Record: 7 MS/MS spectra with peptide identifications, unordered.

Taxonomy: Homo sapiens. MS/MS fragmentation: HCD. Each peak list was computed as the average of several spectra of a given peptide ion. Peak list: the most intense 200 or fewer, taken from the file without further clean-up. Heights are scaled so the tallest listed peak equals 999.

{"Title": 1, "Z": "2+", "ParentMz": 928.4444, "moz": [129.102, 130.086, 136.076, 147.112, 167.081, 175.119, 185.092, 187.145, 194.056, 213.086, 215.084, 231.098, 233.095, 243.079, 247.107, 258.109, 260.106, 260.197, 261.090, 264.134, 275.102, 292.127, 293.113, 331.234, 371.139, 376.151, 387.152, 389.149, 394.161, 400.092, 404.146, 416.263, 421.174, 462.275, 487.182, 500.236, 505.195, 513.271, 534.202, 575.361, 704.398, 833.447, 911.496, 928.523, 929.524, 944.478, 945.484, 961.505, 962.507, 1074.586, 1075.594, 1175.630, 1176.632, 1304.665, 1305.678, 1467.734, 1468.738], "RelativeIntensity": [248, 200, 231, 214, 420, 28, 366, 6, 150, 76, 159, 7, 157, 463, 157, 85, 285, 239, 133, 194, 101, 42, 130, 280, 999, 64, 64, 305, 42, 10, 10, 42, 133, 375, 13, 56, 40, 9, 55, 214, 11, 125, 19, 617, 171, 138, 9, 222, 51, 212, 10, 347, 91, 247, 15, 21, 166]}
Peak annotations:
371.139,b3-H2O
243.079,b2-H2O
462.275,y4
1175.630,y10
389.149,b3
260.106,int(MQ)
331.234,y3
129.102,y1-H2O
1304.665,y11
260.197,y2
136.076,imm. Y
961.505,y8
147.112,y1
575.361,y5
1074.586,y9
130.086,y1-NH3
264.134,int(QY-CO)
233.095,a2
944.478,y8-NH3
261.090,b2
421.174,int(QYE)
293.113,int(YE)
833.447,y7
275.102,int(YE-H2O)
1176.632,y10 iso1
258.109,int(QE)
213.086,int(ET-H2O)
376.151,int(YET-H2O)
387.152,int(QEE)
500.236,int(LQEE)
534.202,b4-H2O
962.507,y8 iso1
394.161,int(YET)
292.127,int(QY)
1467.734,y12
1305.678,y11 iso1
704.398,y6
1075.594,y9 iso1
945.484,y8-NH3 iso1
231.098,int(ET)
First choice: EMQYETLQEELMALK
Chance of being right: 99%
Calculated monoisotopic mass: 1854.8743 Da
Protein: Keratin, type I cytoskeletal 9 (KRT9, P35527)
Location: 275-289
Species: Homo sapiens

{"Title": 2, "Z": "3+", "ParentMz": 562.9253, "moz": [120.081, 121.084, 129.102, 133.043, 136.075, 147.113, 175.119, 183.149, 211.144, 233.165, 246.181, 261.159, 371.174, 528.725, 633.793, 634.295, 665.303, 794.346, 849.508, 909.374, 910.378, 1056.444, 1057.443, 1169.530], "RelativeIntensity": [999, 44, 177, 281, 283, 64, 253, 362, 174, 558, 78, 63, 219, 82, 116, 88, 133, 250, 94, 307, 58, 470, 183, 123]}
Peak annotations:
120.081,imm. F
233.165,a2
1056.444,y8
183.149,int(PL-CO)
909.374,y7
133.043,imm. C(cam)
175.119,y1
794.346,y6
371.174,int(LC(+57.02)P)
1057.443,y8 iso1
211.144,int(PL)
665.303,y5
1169.530,y9
633.793,y10²⁺
634.295,y10²⁺ iso1
528.725,y8²⁺
261.159,b2
910.378,y7 iso1
121.084,imm. F iso1
First choice: FLC(+57.02)PLFDESC(+57.02)KDR
Chance of being right: 99%
Calculated monoisotopic mass: 1685.7542 Da
Protein: Insulin-degrading enzyme (IDE, P14735)
Location: 169-181
Species: Homo sapiens

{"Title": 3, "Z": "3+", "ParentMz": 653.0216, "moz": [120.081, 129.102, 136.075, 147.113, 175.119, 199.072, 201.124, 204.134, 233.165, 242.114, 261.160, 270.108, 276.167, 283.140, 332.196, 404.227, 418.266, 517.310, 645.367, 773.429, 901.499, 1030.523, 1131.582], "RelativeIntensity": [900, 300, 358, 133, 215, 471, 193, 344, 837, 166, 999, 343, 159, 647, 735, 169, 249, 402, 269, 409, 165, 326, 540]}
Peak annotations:
261.160,b2
120.081,imm. F
233.165,a2
332.196,b3
283.140,int(PGQ)
1131.582,y9
773.429,y6
517.310,y4
1030.523,y8
645.367,y5
175.119,y1
201.124,int(VT)
404.227,y3
901.499,y7
276.167,y2
First choice: FIAIPGQVTEQQQLQTR
Chance of being right: 99%
Calculated monoisotopic mass: 1956.0429 Da
Protein: Sialidase-2 (NEU2, Q9Y3R4)
Location: 102-118
Species: Homo sapiens

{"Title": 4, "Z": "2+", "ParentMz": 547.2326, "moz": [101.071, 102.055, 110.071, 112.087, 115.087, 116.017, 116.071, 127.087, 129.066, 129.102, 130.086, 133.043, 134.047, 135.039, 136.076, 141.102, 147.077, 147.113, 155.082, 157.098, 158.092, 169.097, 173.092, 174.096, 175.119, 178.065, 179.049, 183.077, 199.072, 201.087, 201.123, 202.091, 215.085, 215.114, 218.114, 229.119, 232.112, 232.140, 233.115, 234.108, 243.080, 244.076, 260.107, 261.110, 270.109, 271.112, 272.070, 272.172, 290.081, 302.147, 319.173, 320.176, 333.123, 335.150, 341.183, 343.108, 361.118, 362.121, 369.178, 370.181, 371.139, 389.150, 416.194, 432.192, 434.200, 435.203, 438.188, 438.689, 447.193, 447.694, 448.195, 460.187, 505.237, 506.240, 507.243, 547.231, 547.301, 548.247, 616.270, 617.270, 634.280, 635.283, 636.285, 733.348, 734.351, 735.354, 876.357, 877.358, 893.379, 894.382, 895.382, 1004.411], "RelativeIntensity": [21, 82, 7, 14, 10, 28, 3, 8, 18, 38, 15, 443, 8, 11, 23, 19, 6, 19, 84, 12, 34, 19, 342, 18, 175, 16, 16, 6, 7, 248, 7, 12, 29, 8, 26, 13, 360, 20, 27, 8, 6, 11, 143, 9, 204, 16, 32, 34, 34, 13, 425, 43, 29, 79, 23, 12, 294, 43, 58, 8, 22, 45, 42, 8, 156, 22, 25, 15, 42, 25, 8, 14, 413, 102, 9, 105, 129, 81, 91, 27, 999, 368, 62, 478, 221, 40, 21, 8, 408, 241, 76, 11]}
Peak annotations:
634.280,y6
733.348,y7
133.043,imm. C(cam)
319.173,y3
505.237,y5
893.379,y8
635.283,y6 iso1
232.112,int(C(+57.02)V-CO)
173.092,a2
361.118,b3
201.087,b2
894.382,y8 iso1
734.351,y7 iso1
175.119,y1
434.200,y4
260.107,int(C(+57.02)V)
547.231,p²⁺
506.240,y5 iso1
616.270,y6-H2O
102.055,imm. E
895.382,y8 iso2
636.285,y6 iso2
389.150,int(EC(+57.02)V)
320.176,y3 iso1
362.121,b3 iso1
447.193,y8²⁺
416.194,y4-H2O
735.354,y7 iso2
290.081,int(EC(+57.02))
158.092,y1-NH3
272.070,int(EC(+57.02)-H2O)
333.123,a3
617.270,y6-H2O iso1
233.115,int(C(+57.02)V-CO) iso1
438.188,y8-H2O²⁺
447.694,y8²⁺ iso1
435.203,y4 iso1
371.139,int(EC(+57.02)V-H2O)
876.357,y8-NH3
232.140,y2
174.096,a2 iso1
438.689,y8-H2O²⁺ iso1
460.187,b4
112.087,imm. R-NH3
229.119,int(VE)
302.147,y3-NH3
202.091,b2 iso1
343.108,b3-H2O
1004.411,y9-H2O
507.243,y5 iso2
261.110,int(C(+57.02)V) iso1
448.195,y8²⁺ iso2
134.047,imm. C(cam) iso1
432.192,a4
877.358,y8-NH3 iso1
215.114,y2-NH3
201.123,int(VE-CO)
183.077,b2-H2O
First choice: AEC(+57.02)VEADSGR
Chance of being right: 99%
Calculated monoisotopic mass: 1092.4506 Da

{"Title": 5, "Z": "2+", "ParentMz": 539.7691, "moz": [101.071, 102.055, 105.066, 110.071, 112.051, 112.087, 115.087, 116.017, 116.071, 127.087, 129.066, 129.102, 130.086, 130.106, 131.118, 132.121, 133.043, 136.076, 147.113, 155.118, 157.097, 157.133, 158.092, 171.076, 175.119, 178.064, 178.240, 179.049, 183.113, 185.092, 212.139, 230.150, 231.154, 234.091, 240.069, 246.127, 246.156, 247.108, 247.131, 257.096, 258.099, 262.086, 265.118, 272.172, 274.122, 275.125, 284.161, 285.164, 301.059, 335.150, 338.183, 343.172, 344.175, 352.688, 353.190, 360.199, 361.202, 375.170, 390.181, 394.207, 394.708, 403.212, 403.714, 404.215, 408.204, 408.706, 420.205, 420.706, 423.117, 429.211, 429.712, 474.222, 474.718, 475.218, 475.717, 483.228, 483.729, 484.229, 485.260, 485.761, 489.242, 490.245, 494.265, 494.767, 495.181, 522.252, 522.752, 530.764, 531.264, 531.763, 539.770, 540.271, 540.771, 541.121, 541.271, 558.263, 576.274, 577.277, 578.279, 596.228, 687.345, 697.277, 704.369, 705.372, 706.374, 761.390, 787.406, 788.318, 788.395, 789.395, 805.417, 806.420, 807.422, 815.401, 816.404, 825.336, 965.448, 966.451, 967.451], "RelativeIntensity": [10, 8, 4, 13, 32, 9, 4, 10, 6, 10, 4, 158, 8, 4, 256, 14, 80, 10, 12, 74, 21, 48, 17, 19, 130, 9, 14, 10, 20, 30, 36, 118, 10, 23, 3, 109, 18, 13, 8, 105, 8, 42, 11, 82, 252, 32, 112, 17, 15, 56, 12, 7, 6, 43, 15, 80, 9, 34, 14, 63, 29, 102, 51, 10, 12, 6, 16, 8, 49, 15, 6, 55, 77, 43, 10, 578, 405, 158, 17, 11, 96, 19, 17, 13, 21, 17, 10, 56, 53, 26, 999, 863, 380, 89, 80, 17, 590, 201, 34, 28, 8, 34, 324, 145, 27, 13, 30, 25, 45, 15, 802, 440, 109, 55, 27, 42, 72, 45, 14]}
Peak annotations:
539.770,p²⁺
540.271,p²⁺ iso1
805.417,y7
576.274,y5
483.228,y8²⁺
806.420,y7 iso1
483.729,y8²⁺ iso1
540.771,p²⁺ iso2
704.369,y6
274.122,b2
577.277,y5 iso1
484.229,y8²⁺ iso2
705.372,y6 iso1
175.119,y1
230.150,int(TK)
246.127,a2
807.422,y7 iso2
403.212,y7²⁺
489.242,y4
133.043,imm. C(cam)
541.271,p²⁺ iso3
360.199,y3
474.718,y8-NH3²⁺
965.448,y8
394.207,y7-H2O²⁺
530.764,p-H2O²⁺
474.222,y8-H2O²⁺
531.264,p-H2O²⁺ iso1
403.714,y7²⁺ iso1
788.395,y7-NH3
966.451,y8 iso1
475.218,y8-NH3²⁺ iso1
352.688,y6²⁺
262.086,int(C(+57.02)T)
212.139,int(TK-H2O)
578.279,y5 iso2
375.170,b3
275.125,b2 iso1
787.406,y7-H2O
394.708,y7-H2O²⁺ iso1
706.374,y6 iso2
531.763,p-H2O²⁺ iso2
234.091,int(C(+57.02)T-CO)
490.245,y4 iso1
246.156,y2
558.263,y5-H2O
158.092,y1-NH3
789.395,y7-NH3 iso1
353.190,y6²⁺ iso1
390.181,int(C(+57.02)TK)
967.451,y8 iso2
404.215,y7²⁺ iso2
231.154,int(TK) iso1
475.717,y8-NH3²⁺ iso2
112.087,imm. R-NH3
361.202,y3 iso1
102.055,imm. E
687.345,y6-NH3
247.131,a2 iso1
343.172,y3-NH3
First choice: LC(+57.02)TKSENAR
Chance of being right: 99%
Calculated monoisotopic mass: 1077.5237 Da
Protein: Keratin, type I cuticular Ha1 (KRT31, Q15323)
Location: 118-126
Species: Homo sapiens

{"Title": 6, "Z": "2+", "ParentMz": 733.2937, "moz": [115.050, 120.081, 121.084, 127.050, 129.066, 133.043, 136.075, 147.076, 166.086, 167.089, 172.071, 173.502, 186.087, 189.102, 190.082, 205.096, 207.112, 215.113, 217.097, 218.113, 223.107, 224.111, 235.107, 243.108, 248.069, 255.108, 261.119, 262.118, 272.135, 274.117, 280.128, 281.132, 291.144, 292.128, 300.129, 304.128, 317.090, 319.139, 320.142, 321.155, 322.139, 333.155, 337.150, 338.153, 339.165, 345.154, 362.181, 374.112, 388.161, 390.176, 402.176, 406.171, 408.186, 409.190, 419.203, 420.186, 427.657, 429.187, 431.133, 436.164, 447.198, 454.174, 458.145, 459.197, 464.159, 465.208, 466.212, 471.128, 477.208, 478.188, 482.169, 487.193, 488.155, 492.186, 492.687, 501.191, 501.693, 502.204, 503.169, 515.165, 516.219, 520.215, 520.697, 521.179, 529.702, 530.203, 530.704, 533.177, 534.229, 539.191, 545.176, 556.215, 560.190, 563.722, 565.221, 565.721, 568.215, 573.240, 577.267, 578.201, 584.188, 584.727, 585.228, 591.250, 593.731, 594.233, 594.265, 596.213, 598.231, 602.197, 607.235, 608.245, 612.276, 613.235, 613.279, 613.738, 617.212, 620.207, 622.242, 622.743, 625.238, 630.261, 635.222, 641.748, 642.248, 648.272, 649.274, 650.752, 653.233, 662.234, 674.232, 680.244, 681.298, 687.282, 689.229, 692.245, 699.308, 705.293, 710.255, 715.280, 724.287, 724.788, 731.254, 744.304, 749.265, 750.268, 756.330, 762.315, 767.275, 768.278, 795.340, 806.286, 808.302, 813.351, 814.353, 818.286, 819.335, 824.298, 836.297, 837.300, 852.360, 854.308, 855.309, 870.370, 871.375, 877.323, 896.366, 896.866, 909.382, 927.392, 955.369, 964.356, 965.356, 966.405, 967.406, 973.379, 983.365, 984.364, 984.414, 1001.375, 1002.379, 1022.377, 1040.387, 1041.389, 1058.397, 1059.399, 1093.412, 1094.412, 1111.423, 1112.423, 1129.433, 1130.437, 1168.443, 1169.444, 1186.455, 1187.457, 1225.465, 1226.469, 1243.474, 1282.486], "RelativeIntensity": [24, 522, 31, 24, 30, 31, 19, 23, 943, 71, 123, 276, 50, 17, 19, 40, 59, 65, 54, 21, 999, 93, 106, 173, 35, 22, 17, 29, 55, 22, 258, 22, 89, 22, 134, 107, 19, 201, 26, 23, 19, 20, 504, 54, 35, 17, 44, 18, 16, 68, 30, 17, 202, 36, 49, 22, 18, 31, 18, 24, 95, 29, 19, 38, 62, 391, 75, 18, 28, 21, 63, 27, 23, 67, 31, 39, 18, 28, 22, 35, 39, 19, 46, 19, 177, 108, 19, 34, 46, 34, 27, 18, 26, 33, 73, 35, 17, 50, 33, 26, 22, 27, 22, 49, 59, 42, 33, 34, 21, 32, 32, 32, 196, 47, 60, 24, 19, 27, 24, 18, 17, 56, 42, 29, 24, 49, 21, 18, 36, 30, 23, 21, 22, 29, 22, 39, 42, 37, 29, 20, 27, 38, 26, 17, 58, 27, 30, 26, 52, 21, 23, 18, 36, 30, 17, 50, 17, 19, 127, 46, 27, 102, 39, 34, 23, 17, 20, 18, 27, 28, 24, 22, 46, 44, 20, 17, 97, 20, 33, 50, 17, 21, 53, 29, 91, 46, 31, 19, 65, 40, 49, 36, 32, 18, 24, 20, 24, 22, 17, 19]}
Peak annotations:
223.107,y2
166.086,y1
120.081,imm. F
337.150,y4
465.208,y6
280.128,y3
408.186,y5
319.139,y4-H2O
612.276,y7
243.108,int(GAGG)
836.297,b10-H2O
172.071,int(GGG)
304.128,b3-H2O
235.107,b2
854.308,b10
983.365,b11-H2O
224.111,y2 iso1
1058.397,b12
466.212,y6 iso1
167.089,y1 iso1
1111.423,b13-H2O
482.169,b4
464.159,b4-H2O
613.279,y7 iso1
207.112,a2
749.265,b9-H2O
217.097,b2-H2O
338.153,y4 iso1
1040.387,b12-H2O
767.275,b9
186.087,int(GAG)
1001.375,b11
1129.433,b13
837.300,b10-H2O iso1
1059.399,b12 iso1
966.405,y13-H2O
699.308,y8
635.222,b7-H2O
205.096,y2-H2O
1112.423,b13-H2O iso1
692.245,b8-H2O
855.309,b10 iso1
724.788,p-H2O²⁺ iso1
653.233,b7
409.190,y5 iso1
1130.437,b13 iso1
248.069,int(SC(+57.02))
539.191,b5
596.213,b6
870.370,y11
984.414,y13
1168.443,b14-H2O
133.043,imm. C(cam)
121.084,imm. F iso1
756.330,y9
129.066,int(GA)
813.351,y10
1041.389,b12-H2O iso1
262.118,y3-H2O
454.174,a4
710.255,b8
927.392,y12
852.360,y11-H2O
909.382,y12-H2O
724.287,p-H2O²⁺
750.268,b9-H2O iso1
578.201,b6-H2O
320.142,y4-H2O iso1
1186.455,b14
115.050,int(GG)
1225.465,b15-H2O
871.375,y11 iso1
795.340,y10-H2O
281.132,y3 iso1
274.117,int(GSF-H2O)
1226.469,b15-H2O iso1
292.128,int(GSF)
681.298,y8-H2O
768.278,b9 iso1
967.406,y13-H2O iso1
1187.457,b14 iso1
333.155,int(FGAG)
984.364,b11-H2O iso1
322.139,b3
521.179,b5-H2O
1282.486,b16-H2O
1169.444,b14-H2O iso1
1243.474,b15
568.215,a6
625.238,a7
1002.379,b11 iso1
814.353,y10 iso1
973.379,a11
First choice: FSSC(+57.02)GGGGGSFGAGGGF
Chance of being right: 99%
Calculated monoisotopic mass: 1464.5728 Da
Protein: Keratin, type II cytoskeletal 1 (KRT1, P04264)
Location: 46-62
Species: Homo sapiens

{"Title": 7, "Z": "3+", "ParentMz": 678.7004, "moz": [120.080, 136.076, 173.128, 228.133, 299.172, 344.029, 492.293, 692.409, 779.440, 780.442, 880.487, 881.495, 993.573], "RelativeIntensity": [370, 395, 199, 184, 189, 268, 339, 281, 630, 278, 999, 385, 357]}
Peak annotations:
880.487,y8
779.440,y7
881.495,y8 iso1
120.080,imm. F
993.573,y9
492.293,y4
692.409,y6
780.442,y7 iso1
173.128,a2
299.172,int(GGIA)
228.133,int(IGG)
First choice: ISEGDIGGIAQITSSLFLGR
Chance of being right: 90%
Calculated monoisotopic mass: 2033.0793 Da
Protein: Dual specificity protein phosphatase 14 (DUSP14, O95147)
Location: 19-38
Species: Homo sapiens